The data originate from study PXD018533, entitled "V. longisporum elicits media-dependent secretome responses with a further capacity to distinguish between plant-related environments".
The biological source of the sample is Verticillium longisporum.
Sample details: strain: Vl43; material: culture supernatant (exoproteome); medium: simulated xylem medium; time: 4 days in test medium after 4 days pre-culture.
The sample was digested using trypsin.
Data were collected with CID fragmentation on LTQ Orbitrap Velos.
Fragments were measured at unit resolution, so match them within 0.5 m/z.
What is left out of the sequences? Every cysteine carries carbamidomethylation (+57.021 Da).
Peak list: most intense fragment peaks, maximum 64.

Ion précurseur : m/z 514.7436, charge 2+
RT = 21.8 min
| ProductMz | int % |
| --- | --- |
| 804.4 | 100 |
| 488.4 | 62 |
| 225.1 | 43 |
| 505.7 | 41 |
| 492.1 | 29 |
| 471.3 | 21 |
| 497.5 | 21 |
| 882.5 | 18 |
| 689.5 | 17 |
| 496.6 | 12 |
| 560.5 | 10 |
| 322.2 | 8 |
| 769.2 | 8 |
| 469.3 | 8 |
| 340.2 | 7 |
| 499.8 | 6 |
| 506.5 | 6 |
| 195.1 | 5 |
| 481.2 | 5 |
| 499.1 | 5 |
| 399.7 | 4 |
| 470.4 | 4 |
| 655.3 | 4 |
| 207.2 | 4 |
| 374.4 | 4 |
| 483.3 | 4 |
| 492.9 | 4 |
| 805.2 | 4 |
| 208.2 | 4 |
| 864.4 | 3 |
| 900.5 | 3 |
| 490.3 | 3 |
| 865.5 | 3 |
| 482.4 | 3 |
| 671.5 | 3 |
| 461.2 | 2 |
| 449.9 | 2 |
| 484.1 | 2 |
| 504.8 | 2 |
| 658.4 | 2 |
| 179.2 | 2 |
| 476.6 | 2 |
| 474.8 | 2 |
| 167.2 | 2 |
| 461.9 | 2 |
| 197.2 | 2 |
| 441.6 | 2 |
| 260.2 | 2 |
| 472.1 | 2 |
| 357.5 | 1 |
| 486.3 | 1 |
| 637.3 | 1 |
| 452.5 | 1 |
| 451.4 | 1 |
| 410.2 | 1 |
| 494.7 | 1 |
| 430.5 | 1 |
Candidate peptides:
1. SHDEWNLK: 0.99
Theoretical neutral mass: 1027.4723 Da
Precursor mass error: +0.3 ppm
Bonds covered: 7 of 7
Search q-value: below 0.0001
Neutral mass: 1027.473 Da
Peak annotations: 260.2 = y2, 374.4 = y3, 560.5 = y4, 689.5 = y5, 804.4 = y6, 471.3 = y7 2+, 225.1 = b2, 340.2 = b3, 469.3 = b4, 655.3 = b5, 769.2 = b6, 882.5 = b7, 207.2 = b2-H2O, 322.2 = b3-H2O, 637.3 = b5-H2O, 864.4 = b7-H2O, 505.7 = prec-H2O 2+, 805.2 = y6 M+1